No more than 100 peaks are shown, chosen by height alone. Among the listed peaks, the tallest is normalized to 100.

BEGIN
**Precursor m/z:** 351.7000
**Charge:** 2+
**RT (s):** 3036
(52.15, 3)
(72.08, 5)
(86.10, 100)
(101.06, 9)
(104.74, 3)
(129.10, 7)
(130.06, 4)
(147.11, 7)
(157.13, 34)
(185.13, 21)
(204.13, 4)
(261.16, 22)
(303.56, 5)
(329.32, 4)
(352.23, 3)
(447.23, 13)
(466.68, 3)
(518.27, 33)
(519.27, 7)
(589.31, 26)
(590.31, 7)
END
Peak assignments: {"147.11": "y1 +K", "204.13": "y2 +G", "261.16": "y3 +G", "447.23": "y4 +W", "518.27": "y5 +A", "589.31": "y6 +A", "185.13": "b2 +LA", "129.10": "y1-H2O", "157.13": "a2", "86.10": "imm(L/I)", "519.27": "y5 iso1", "590.31": "y6 iso1"}
Matches:
#1 LAAWGGK, very high, 99%
Modifications: none
Chemical formula: C33H51N9O8
Calculated mass: 701.3861 Da
Precursor error: -0.9 ppm
Bonds covered: 6 of 6
Neutral mass: 701.385 Da
Cleavage: one end was not made by the enzyme
Order not fixed by the main ion series: none

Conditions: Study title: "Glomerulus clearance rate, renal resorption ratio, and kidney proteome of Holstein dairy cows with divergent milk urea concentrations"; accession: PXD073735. In terms of species, the sample is from Bos taurus. Conditions of this sample: strain: German Holstein; material: kidney cortex and medulla; medium: total mixed ration, 15% crude protein. enzyme=trypsin. Note that the instrument was Q Exactive HF.